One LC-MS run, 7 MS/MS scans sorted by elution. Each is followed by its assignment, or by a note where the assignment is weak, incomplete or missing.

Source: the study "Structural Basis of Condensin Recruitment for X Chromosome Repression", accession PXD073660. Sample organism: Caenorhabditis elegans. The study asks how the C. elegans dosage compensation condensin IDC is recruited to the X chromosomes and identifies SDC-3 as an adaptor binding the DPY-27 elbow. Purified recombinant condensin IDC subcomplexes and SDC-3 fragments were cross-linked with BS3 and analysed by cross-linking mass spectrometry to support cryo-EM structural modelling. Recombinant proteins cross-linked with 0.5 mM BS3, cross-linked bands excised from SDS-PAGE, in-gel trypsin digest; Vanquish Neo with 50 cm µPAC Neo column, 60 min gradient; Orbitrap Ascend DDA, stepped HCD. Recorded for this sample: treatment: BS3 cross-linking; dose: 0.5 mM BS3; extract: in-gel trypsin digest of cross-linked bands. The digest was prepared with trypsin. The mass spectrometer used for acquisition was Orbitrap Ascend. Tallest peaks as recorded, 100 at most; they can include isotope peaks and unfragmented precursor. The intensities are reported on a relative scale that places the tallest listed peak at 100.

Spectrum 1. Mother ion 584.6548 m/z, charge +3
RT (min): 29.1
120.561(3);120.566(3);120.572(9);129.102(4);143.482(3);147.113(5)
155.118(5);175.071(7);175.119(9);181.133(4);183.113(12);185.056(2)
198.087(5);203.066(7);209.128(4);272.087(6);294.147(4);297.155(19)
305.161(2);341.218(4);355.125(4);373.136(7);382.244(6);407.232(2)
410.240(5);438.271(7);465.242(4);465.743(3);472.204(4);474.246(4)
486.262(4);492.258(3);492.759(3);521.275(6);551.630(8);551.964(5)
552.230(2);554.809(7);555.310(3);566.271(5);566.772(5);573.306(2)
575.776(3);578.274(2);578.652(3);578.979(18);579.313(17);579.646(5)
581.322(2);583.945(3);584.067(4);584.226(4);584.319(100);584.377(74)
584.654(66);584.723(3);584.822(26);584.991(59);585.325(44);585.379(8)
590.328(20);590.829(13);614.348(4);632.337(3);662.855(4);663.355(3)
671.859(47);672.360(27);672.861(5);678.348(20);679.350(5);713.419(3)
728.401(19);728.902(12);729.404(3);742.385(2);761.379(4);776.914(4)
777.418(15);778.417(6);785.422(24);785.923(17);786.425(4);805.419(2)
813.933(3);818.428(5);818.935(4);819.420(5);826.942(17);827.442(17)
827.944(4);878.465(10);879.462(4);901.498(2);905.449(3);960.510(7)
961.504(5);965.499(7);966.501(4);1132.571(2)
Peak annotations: 147.113: y1, 341.218: y3, 438.271: y4, 554.809: y10²⁺, 590.328: y11²⁺, 671.859: y12²⁺, 728.401: y13²⁺, 785.422: y14²⁺, 813.933: y15²⁺, 183.113: b2, 297.155: b3, 410.240: b4, 573.306: b5, 129.102: y1-H2O, 581.322: y11-H2O²⁺, 662.855: y12-H2O²⁺, 776.914: y14-NH3²⁺, 805.419: y15-NH3²⁺, 155.118: a2, 382.244: a4, 578.652: parent-H2O³⁺, 578.979: parent-NH3³⁺, 584.654: parent³⁺, 555.310: y10²⁺ isotope, 579.313: parent-NH3³⁺ isotope, 579.646: parent-NH3³⁺ 2nd isotope, 584.991: parent³⁺ isotope, 585.325: parent³⁺ 2nd isotope, 590.829: y11²⁺ isotope, 663.355: y12-H2O²⁺ isotope, 672.360: y12²⁺ isotope, 672.861: y12²⁺ 2nd isotope, 728.902: y13²⁺ isotope, 729.404: y13²⁺ 2nd isotope, 785.923: y14²⁺ isotope, 786.425: y14²⁺ 2nd isotope
First choice: [+26.0157]-VGNLYAGERAEKPPPK 0.65

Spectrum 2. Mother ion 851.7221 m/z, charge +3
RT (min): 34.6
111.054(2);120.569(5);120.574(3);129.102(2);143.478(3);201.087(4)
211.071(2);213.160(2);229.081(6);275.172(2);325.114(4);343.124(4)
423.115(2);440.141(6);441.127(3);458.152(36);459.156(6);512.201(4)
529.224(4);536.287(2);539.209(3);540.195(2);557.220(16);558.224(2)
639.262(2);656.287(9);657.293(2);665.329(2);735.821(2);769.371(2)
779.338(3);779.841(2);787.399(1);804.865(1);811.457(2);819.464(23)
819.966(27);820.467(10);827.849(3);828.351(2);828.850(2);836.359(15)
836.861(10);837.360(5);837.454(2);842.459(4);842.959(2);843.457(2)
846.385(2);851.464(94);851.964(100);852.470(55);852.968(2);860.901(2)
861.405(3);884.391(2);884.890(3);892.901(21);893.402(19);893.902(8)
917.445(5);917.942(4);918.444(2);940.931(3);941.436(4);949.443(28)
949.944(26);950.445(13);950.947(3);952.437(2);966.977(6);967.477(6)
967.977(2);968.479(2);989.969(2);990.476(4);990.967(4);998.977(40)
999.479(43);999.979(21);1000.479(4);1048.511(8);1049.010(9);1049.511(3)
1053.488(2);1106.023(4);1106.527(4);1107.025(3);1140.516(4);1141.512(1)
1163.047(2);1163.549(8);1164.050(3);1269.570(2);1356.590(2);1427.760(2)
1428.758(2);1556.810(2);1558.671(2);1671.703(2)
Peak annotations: 536.287: y4, 665.329: y5, 952.437: y8, 1053.488: y9, 1140.516: y10, 1269.570: y11, 1356.590: y12, 735.821: y13²⁺, 779.338: y14²⁺, 1671.703: y15, 836.359: y15²⁺, 892.901: y16²⁺, 949.443: y17²⁺, 998.977: y18²⁺, 1048.511: y19²⁺, 1106.023: y20²⁺, 1163.047: y21²⁺, 229.081: b2, 343.124: b3, 458.152: b4, 557.220: b5, 656.287: b6, 769.371: b7, 129.102: y1-H2O, 827.849: y15-NH3²⁺, 860.901: y16-CH4SO²⁺, 884.391: y16-NH3²⁺, 917.445: y17-CH4SO²⁺, 940.931: y17-NH3²⁺, 966.977: y18-CH4SO²⁺, 989.969: y18-H2O²⁺, 211.071: b2-H2O, 325.114: b3-H2O, 440.141: b4-H2O, 441.127: b4-NH3, 539.209: b5-H2O, 540.195: b5-NH3, 639.262: b6-NH3, 201.087: a2, 529.224: a5, 213.160: VI internal, 459.156: b4 isotope, 558.224: b5 isotope, 657.293: b6 isotope, 779.841: y14²⁺ isotope, 828.351: y15-NH3²⁺ isotope, 828.850: y15-NH3²⁺ 2nd isotope, 836.861: y15²⁺ isotope, 837.360: y15²⁺ 2nd isotope, 861.405: y16-CH4SO²⁺ isotope, 884.890: y16-NH3²⁺ isotope, 893.402: y16²⁺ isotope, 893.902: y16²⁺ 2nd isotope, 917.942: y17-CH4SO²⁺ isotope, 918.444: y17-CH4SO²⁺ 2nd isotope, 941.436: y17-NH3²⁺ isotope, 949.944: y17²⁺ isotope, 950.445: y17²⁺ 2nd isotope, 950.947: y17²⁺ 3rd isotope, 967.477: y18-CH4SO²⁺ isotope, 967.977: y18-CH4SO²⁺ 2nd isotope, 968.479: y18-CH4SO²⁺ 3rd isotope, 990.476: y18-H2O²⁺ isotope, 999.479: y18²⁺ isotope, 999.979: y18²⁺ 2nd isotope, 1000.479: y18²⁺ 3rd isotope, 1049.010: y19²⁺ isotope, 1049.511: y19²⁺ 2nd isotope, 1106.527: y20²⁺ isotope, 1107.025: y20²⁺ 2nd isotope, 1141.512: y10 isotope
First choice: [+26.0157]-DSNDVVILNSNSESTTGEENKM[+15.9949]K 0.35

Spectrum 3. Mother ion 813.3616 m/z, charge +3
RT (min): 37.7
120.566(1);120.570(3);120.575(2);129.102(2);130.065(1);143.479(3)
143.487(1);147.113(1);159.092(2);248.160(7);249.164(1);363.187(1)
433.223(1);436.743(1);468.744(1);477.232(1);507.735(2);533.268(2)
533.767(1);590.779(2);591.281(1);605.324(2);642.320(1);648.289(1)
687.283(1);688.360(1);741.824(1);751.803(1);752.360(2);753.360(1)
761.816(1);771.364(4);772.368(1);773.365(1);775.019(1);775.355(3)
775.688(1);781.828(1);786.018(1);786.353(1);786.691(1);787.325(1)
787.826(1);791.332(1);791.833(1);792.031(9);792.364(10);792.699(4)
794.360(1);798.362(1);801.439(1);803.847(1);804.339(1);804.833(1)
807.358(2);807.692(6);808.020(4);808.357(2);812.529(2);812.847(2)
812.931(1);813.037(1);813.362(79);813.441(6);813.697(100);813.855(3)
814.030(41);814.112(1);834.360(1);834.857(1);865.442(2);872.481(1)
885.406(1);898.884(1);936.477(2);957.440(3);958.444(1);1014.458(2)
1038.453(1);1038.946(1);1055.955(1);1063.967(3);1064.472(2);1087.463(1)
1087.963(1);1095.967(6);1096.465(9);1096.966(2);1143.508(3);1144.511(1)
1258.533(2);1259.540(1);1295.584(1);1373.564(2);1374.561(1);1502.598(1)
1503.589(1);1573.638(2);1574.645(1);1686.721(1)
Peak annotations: 147.113: y1, 248.160: y2, 363.187: y3, 477.232: y4, 605.324: y5, 752.360: y6, 865.442: y7, 433.223: y7²⁺, 936.477: y8, 468.744: y8²⁺, 533.268: y9²⁺, 590.779: y10²⁺, 1295.584: y11, 648.289: y11²⁺, 834.360: y14²⁺, 898.884: y15²⁺, 775.019: y20³⁺, 642.320: b6, 771.364: b7, 957.440: b8, 1014.458: b9, 507.735: b9²⁺, 1143.508: b10, 1258.533: b11, 1373.564: b12, 687.283: b12²⁺, 1502.598: b13, 751.803: b13²⁺, 1573.638: b14, 787.325: b14²⁺, 1686.721: b15, 1038.453: b18²⁺, 1095.967: b19²⁺, 129.102: y1-H2O, 688.360: y6-CH4SO, 872.481: y8-CH4SO, 436.743: y8-CH4SO²⁺, 1087.463: b19-NH3²⁺, 792.031: parent-CH4SO³⁺, 807.358: parent-H2O³⁺, 807.692: parent-NH3³⁺, 813.362: parent³⁺, 159.092: immonium W, 249.164: y2 isotope, 533.767: y9²⁺ isotope, 591.281: y10²⁺ isotope, 753.360: y6 isotope, 772.368: b7 isotope, 773.365: b7 2nd isotope, 775.355: y20³⁺ isotope, 775.688: y20³⁺ 2nd isotope, 787.826: b14²⁺ isotope, 792.364: parent-CH4SO³⁺ isotope, 792.699: parent-CH4SO³⁺ 2nd isotope, 808.020: parent-NH3³⁺ isotope, 808.357: parent-NH3³⁺ 2nd isotope, 813.697: parent³⁺ isotope, 814.030: parent³⁺ 2nd isotope, 834.857: y14²⁺ isotope, 958.444: b8 isotope, 1038.946: b18²⁺ isotope, 1087.963: b19-NH3²⁺ isotope, 1096.465: b19²⁺ isotope, 1096.966: b19²⁺ 2nd isotope, 1144.511: b10 isotope, 1259.540: b11 isotope, 1374.561: b12 isotope, 1503.589: b13 isotope, 1574.645: b14 isotope
First choice: N[+0.9840]GIRAEEWGEDDEAIM[+15.9949]KNDTK 0.98
Error: -3.0 ppm; Intensity explained: 88%; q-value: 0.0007; Protein: Condensin complex subunit dpy-26 (dpy-26, G5EGE9)

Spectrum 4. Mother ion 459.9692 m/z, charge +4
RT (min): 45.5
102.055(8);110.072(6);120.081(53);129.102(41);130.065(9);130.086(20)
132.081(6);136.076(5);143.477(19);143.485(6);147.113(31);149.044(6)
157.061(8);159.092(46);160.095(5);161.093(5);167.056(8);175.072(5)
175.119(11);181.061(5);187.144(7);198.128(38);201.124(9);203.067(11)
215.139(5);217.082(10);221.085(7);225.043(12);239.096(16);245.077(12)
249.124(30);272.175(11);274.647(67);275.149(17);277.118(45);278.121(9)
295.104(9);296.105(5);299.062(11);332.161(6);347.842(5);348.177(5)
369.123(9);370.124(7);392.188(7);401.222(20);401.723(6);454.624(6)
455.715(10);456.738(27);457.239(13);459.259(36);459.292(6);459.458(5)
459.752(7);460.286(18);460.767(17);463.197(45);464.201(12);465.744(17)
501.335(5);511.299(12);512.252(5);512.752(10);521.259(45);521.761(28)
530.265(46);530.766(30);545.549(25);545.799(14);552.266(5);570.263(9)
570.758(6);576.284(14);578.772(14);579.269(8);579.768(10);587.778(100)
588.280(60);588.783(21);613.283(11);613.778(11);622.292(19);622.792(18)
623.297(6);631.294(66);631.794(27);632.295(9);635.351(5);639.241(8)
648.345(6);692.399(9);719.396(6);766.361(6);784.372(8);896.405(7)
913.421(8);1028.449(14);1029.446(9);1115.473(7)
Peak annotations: 147.113: y1, 401.222: y6²⁺, 465.744: y7²⁺, 530.265: y8²⁺, 587.778: y9²⁺, 392.188: y9³⁺, 631.294: y10²⁺, 277.118: b2, 463.197: b3, 576.284: b4, 129.102: y1-H2O, 130.086: y1-NH3, 456.738: y7-H2O²⁺, 521.259: y8-H2O²⁺, 578.772: y9-H2O²⁺, 622.292: y10-H2O²⁺, 249.124: a2, 455.715: parent-NH3⁴⁺, 175.072: SD-CO internal, 201.124: LS internal, 203.067: SD internal, 217.082: DE-CO internal, 245.077: DE internal, 102.055: immonium E, 110.072: immonium H, 120.081: immonium F, 159.092: immonium W, 160.095: immonium W isotope, 278.121: b2 isotope, 401.723: y6²⁺ isotope, 457.239: y7-H2O²⁺ isotope, 464.201: b3 isotope, 521.761: y8-H2O²⁺ isotope, 530.766: y8²⁺ isotope, 579.269: y9-H2O²⁺ isotope, 579.768: y9-H2O²⁺ 2nd isotope, 588.280: y9²⁺ isotope, 588.783: y9²⁺ 2nd isotope, 622.792: y10-H2O²⁺ isotope, 623.297: y10-H2O²⁺ 2nd isotope, 631.794: y10²⁺ isotope, 632.295: y10²⁺ 2nd isotope
First choice: FEWLSDEEAH[+57.0215]FNKK 0.40; or FEWLSDEEAHFNK[+57.0215]K 0.35

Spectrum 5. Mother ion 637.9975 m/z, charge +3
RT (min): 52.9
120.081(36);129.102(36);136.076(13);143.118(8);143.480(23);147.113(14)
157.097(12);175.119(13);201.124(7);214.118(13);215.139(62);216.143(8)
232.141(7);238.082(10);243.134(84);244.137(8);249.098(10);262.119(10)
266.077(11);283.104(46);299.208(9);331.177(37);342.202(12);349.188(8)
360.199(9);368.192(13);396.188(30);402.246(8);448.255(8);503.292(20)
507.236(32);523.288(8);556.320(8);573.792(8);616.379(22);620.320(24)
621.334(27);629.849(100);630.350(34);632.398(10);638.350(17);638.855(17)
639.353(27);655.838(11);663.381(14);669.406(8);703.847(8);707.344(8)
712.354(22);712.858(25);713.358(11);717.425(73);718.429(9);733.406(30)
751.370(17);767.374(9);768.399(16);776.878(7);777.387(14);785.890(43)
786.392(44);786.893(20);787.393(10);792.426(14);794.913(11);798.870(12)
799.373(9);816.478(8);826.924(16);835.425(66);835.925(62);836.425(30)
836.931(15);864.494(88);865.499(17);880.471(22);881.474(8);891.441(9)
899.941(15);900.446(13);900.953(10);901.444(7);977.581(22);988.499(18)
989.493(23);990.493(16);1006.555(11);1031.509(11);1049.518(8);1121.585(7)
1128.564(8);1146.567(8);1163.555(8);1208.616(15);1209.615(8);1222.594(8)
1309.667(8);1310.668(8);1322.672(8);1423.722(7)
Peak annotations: 147.113: y1, 349.188: y2, 448.255: y3, 663.381: y5, 792.426: y6, 1006.555: y8, 1121.585: y9, 1208.616: y10, 1309.667: y11, 712.354: y12²⁺, 785.890: y13²⁺, 835.425: y14²⁺, 899.941: y15²⁺, 243.134: b2, 342.202: b3, 129.102: y1-H2O, 331.177: y2-H2O, 703.847: y12-NH3²⁺, 776.878: y13-H2O²⁺, 891.441: y15-NH3²⁺, 215.139: a2, 120.081: immonium F, 216.143: a2 isotope, 244.137: b2 isotope, 712.858: y12²⁺ isotope, 713.358: y12²⁺ 2nd isotope, 777.387: y13-H2O²⁺ isotope, 786.392: y13²⁺ isotope, 786.893: y13²⁺ 2nd isotope, 787.393: y13²⁺ 3rd isotope, 835.925: y14²⁺ isotope, 836.425: y14²⁺ 2nd isotope, 836.931: y14²⁺ 3rd isotope, 900.446: y15²⁺ isotope, 900.953: y15²⁺ 2nd isotope, 1209.615: y10 isotope, 1310.668: y11 isotope
First choice: LEVFNTSDTLESKVW[+15.9949]K 0.90
Error: +4.2 ppm; Intensity explained: 42%; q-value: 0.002; Protein: Condensin complex subunit dpy-26 (dpy-26, G5EGE9)

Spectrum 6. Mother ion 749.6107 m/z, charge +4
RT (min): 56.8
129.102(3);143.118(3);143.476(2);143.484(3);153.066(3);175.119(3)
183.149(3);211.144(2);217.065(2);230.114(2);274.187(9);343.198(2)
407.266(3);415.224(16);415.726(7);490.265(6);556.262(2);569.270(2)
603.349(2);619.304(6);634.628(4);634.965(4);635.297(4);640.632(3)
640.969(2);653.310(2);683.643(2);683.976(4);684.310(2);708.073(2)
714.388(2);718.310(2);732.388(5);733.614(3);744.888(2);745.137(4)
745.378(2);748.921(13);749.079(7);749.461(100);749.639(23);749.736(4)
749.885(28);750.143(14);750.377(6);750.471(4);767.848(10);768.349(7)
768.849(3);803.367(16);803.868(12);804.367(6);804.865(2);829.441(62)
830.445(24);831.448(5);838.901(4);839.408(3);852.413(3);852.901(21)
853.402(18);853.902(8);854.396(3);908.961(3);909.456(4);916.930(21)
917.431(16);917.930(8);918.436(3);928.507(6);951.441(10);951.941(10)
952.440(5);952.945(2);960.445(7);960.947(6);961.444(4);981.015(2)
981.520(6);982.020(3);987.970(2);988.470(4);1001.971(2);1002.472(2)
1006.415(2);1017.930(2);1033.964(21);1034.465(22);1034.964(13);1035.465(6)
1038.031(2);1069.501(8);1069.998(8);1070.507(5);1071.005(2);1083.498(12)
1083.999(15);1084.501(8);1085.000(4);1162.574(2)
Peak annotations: 175.119: y1, 274.187: y2, 490.265: y4, 619.304: y5, 732.388: y6, 829.441: y7, 415.224: y7²⁺, 928.507: y8, 1162.574: y10, 718.310: b11²⁺, 767.848: b12²⁺, 803.367: b13²⁺, 852.901: b14²⁺, 916.930: b15²⁺, 960.445: b16²⁺, 640.632: b16³⁺, 1033.964: b17²⁺, 1083.498: b18²⁺, 951.441: b16-H2O²⁺, 183.149: PL-CO internal, 211.144: PL internal, 556.262: PLETD internal, 415.726: y7²⁺ isotope, 640.969: b16³⁺ isotope, 768.349: b12²⁺ isotope, 768.849: b12²⁺ 2nd isotope, 803.868: b13²⁺ isotope, 804.367: b13²⁺ 2nd isotope, 804.865: b13²⁺ 3rd isotope, 830.445: y7 isotope, 831.448: y7 2nd isotope, 853.402: b14²⁺ isotope, 853.902: b14²⁺ 2nd isotope, 854.396: b14²⁺ 3rd isotope, 917.431: b15²⁺ isotope, 917.930: b15²⁺ 2nd isotope, 918.436: b15²⁺ 3rd isotope, 951.941: b16-H2O²⁺ isotope, 952.440: b16-H2O²⁺ 2nd isotope, 952.945: b16-H2O²⁺ 3rd isotope, 960.947: b16²⁺ isotope, 961.444: b16²⁺ 2nd isotope, 1034.465: b17²⁺ isotope, 1034.964: b17²⁺ 2nd isotope, 1035.465: b17²⁺ 3rd isotope, 1083.999: b18²⁺ isotope, 1084.501: b18²⁺ 2nd isotope, 1085.000: b18²⁺ 3rd isotope
First choice: SC[+57.0215]RDTAWEC[+57.0215]RLVAVQSM[+15.9949]VPLETDVR with an M+1 precursor 0.99
Intensity explained: 58%; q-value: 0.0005; Protein: Condensin complex subunit capg-1 (capg-1, G5EFJ4)

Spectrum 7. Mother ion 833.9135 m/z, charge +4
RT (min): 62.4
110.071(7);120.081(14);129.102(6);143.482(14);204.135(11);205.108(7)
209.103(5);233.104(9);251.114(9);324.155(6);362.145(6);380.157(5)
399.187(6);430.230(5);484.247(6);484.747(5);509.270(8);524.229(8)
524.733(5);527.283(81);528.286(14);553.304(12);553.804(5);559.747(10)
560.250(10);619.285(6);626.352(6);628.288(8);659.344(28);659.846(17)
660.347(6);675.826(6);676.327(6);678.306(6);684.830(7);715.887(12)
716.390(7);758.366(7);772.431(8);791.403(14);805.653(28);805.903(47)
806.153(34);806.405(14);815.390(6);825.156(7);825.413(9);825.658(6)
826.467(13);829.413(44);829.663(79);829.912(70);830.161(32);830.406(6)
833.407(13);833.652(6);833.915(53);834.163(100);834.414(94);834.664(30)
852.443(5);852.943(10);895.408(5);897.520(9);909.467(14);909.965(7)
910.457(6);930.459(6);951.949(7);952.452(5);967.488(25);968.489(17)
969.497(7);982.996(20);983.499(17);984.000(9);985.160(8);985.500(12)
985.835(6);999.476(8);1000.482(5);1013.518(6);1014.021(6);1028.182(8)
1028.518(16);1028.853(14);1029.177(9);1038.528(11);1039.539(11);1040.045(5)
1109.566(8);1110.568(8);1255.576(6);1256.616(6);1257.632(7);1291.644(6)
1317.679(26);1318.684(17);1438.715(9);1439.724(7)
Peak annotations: 204.135: y2, 430.230: y4, 527.283: y5, 626.352: y6, 826.467: y8, 553.304: y11²⁺, 1317.679: y13, 659.344: y13²⁺, 715.887: y14²⁺, 772.431: y15²⁺, 852.443: y16²⁺, 909.467: y17²⁺, 982.996: y18²⁺, 1039.539: y19²⁺, 985.160: y27³⁺, 1028.182: y28³⁺, 805.653: y29⁴⁺, 251.114: b2, 380.157: b3, 1255.576: b11, 628.288: b11²⁺, 684.830: b12²⁺, 758.366: b13²⁺, 815.390: b14²⁺, 895.408: b15²⁺, 951.949: b16²⁺, 129.102: y1-H2O, 509.270: y5-H2O, 233.104: b2-H2O, 362.145: b3-H2O, 619.285: b11-H2O²⁺, 675.826: b12-H2O²⁺, 999.476: b17-H2O²⁺, 829.413: parent-H2O⁴⁺, 829.663: parent-NH3⁴⁺, 833.915: parent⁴⁺, 209.103: AH internal, 324.155: PPE internal, 110.071: immonium H, 120.081: immonium F, 528.286: y5 isotope, 553.804: y11²⁺ isotope, 659.846: y13²⁺ isotope, 660.347: y13²⁺ 2nd isotope, 676.327: b12-H2O²⁺ isotope, 716.390: y14²⁺ isotope, 805.903: y29⁴⁺ isotope, 806.153: y29⁴⁺ 2nd isotope, 806.405: y29⁴⁺ 3rd isotope, 829.912: parent-NH3⁴⁺ isotope, 830.161: parent-NH3⁴⁺ 2nd isotope, 830.406: parent-NH3⁴⁺ 3rd isotope, 834.163: parent⁴⁺ isotope, 834.414: parent⁴⁺ 2nd isotope, 834.664: parent⁴⁺ 3rd isotope, 852.943: y16²⁺ isotope, 909.965: y17²⁺ isotope, 952.452: b16²⁺ isotope, 983.499: y18²⁺ isotope, 984.000: y18²⁺ 2nd isotope, 985.500: y27³⁺ isotope, 985.835: y27³⁺ 2nd isotope, 1028.518: y28³⁺ isotope, 1028.853: y28³⁺ 2nd isotope, 1040.045: y19²⁺ isotope, 1318.684: y13 isotope
First choice: [+42.0106]-AHESVNKDFGQIFNC[+57.0215]LLPDAHASLVPPEGK 0.30